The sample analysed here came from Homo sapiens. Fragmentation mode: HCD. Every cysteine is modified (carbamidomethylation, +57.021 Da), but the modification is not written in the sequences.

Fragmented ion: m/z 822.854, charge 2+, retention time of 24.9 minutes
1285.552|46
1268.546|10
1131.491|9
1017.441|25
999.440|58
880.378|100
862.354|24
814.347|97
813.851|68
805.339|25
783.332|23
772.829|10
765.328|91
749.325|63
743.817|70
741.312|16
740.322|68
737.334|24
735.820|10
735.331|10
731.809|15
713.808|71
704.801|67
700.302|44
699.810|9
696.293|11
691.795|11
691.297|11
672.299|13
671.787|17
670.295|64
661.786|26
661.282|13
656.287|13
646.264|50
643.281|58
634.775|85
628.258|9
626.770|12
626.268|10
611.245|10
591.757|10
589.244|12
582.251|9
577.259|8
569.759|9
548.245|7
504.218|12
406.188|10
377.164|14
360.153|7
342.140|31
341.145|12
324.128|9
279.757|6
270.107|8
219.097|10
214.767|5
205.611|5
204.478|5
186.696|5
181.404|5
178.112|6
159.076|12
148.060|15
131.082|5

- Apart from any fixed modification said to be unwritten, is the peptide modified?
  No, none to report.

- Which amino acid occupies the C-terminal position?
  Glutamate, E.

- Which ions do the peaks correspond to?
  {"131.082": "a2+", "148.060": "y1+", "159.076": "b2+", "219.097": "y2+", "270.107": "internal GPD", "341.145": "internal GPDA", "342.140": "b5-H2O+", "360.153": "b5+", "377.164": "y4+", "504.218": "internal PHGPD", "577.259": "b13++", "589.244": "y6+", "611.245": "b8-NH3+", "626.268": "b14-NH3++", "626.770": "b14-NH3++ isotope", "634.775": "b14++", "643.281": "y13++", "646.264": "y7+", "661.282": "b15-H2O++", "661.786": "b15-NH3++", "670.295": "b15++", "671.787": "y14++", "691.297": "y15-H2O++", "691.795": "y15-NH3++", "700.302": "y15++", "704.801": "b16-H2O++", "713.808": "b16++", "737.334": "a9+", "740.322": "b17-H2O++", "743.817": "y16++", "749.325": "b17++", "765.328": "b9+", "783.332": "y8+", "813.851": "p-H2O++", "814.347": "p-NH3++", "880.378": "y9+", "999.440": "b11+", "1017.441": "y10+", "1131.491": "y11+", "1268.546": "b14+", "1285.552": "y13+"}

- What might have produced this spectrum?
  TGSGGPGNHPHGPDASAE, probability 99%

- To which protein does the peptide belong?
  Fermitin family homolog 3 (FERMT3, Q86UX7), residues 482 to 499.

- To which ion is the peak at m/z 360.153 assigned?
  Identity of m/z 360.153: b5+ - the first 5 residues (TGSGG), charge 1+.